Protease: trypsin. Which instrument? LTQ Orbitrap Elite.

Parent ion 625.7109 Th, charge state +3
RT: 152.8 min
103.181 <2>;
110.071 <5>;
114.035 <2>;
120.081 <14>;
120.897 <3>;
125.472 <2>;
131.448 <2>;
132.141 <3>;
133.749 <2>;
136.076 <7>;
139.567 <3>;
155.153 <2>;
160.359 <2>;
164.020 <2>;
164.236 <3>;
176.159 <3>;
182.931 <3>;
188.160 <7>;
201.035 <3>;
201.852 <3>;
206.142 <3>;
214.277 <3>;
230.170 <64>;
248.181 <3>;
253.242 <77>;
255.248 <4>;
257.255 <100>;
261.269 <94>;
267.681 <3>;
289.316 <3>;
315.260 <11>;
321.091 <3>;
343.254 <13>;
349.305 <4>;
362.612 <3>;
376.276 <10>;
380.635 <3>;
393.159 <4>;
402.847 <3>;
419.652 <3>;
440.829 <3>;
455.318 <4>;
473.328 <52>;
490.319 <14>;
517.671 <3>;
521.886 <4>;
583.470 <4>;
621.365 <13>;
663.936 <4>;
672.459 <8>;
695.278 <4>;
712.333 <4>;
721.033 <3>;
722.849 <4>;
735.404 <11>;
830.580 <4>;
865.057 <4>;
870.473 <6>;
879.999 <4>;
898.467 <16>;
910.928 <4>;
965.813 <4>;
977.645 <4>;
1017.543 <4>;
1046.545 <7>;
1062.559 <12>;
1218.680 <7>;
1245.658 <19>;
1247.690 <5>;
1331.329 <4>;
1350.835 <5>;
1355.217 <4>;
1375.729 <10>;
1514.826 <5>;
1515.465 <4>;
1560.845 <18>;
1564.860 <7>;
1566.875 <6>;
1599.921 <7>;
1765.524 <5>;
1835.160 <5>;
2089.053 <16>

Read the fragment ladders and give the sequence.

At charge 3+, a precursor m/z of 625.7109 gives a neutral mass of 1874.111 Da.

y series read C-terminus first; origin at water plus a proton (19.018):
y1 376.276: +357.258 = K(+229.16)
y2 473.328: +97.052 = P
y3 830.580: +357.252 = K(+229.16)
y4 977.645: +147.065 = F
From the last y ion up to MH+: 897.47 = unidentified residues

The b ions, taken from the N-terminus, build up from a proton (1.007):
b1 343.254: +342.247 = L/I with the terminal +229.16
b2 490.319: +147.065 = F
b3 621.365: +131.046 = M
b4 735.404: +114.039 = N
b5 898.467: +163.063 = Y

Result: [TMT6plex]-LFMNYFK[TMT6plex]PK[TMT6plex], 1874.110 Da (calculated). The masses do not tell L from I, so that choice is not read from the ladders.

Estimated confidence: confident
Assignments:
120.081,immonium F
136.076,immonium Y
230.170,cleaved tag
315.260,a1
343.254,b1
376.276,y1
393.159,int FMN
455.318,y2-H2O
473.328,y2
490.319,b2
621.365,b3
735.404,b4
830.580,y3
870.473,a5
898.467,b5
977.645,y4